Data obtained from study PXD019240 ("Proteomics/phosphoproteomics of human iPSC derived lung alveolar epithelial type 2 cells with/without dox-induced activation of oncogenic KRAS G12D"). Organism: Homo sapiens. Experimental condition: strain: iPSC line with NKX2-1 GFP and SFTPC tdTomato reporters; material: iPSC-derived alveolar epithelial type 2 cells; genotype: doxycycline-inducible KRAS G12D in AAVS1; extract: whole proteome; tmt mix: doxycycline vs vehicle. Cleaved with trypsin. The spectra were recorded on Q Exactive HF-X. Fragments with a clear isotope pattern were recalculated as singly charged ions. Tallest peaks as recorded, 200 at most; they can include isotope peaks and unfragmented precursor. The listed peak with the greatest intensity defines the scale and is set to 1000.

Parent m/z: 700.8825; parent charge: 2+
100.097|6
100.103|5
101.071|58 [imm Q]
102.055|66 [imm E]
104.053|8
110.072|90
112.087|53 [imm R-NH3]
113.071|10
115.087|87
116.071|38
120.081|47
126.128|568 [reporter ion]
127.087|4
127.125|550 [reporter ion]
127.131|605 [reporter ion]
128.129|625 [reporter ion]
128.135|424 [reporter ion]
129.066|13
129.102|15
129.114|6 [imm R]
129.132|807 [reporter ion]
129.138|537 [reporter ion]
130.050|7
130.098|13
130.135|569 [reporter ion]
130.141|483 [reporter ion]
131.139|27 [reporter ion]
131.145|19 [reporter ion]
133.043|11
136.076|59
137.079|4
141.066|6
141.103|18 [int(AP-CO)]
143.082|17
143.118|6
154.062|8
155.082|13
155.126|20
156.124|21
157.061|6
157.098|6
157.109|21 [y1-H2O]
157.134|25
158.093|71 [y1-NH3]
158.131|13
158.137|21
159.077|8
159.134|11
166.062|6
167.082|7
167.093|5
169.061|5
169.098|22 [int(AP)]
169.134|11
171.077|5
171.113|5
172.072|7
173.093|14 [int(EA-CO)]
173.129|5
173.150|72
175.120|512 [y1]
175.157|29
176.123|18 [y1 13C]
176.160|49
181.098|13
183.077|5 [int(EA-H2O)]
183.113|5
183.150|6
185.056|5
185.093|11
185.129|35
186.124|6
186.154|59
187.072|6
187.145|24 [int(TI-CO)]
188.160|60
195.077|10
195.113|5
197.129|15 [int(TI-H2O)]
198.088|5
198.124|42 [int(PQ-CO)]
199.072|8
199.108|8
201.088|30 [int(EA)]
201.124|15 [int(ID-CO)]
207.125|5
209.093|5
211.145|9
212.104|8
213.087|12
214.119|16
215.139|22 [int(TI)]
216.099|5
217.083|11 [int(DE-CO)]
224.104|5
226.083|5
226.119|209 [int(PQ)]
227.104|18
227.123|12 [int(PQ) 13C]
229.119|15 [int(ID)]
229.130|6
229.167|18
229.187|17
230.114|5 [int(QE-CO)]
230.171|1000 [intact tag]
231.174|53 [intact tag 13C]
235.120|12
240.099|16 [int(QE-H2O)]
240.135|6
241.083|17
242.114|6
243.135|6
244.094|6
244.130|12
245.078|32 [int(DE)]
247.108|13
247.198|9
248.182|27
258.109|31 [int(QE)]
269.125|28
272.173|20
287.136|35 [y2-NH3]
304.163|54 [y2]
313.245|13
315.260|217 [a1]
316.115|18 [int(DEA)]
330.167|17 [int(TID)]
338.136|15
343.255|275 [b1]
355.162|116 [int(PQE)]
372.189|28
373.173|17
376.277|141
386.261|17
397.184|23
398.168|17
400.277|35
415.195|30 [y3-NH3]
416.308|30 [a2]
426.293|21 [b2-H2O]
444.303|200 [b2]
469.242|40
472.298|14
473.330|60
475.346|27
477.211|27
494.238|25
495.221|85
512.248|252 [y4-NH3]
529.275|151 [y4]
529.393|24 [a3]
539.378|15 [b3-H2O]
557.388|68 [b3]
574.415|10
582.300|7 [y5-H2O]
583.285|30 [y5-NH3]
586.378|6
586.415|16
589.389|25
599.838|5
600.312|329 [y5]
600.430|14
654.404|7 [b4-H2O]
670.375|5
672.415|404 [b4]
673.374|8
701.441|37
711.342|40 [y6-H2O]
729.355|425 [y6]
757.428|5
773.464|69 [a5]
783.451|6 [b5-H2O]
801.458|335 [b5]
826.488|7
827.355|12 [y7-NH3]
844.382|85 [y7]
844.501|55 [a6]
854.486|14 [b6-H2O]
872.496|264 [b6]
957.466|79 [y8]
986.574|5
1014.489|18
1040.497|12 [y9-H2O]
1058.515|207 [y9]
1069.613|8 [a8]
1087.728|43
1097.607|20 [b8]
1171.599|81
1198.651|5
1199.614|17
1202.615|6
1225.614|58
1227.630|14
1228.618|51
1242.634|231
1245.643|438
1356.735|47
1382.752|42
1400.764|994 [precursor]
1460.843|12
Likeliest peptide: (tmt)-LTIDEAPQER
Est. probability: 99%
Calculated mass: 1399.7510 Da
Precursor error: -0.4 ppm
Explained intensity: 80%
Backbone bonds with an ion: 8 of 9
Taxon: Homo sapiens
Observed mass: 1399.750 Da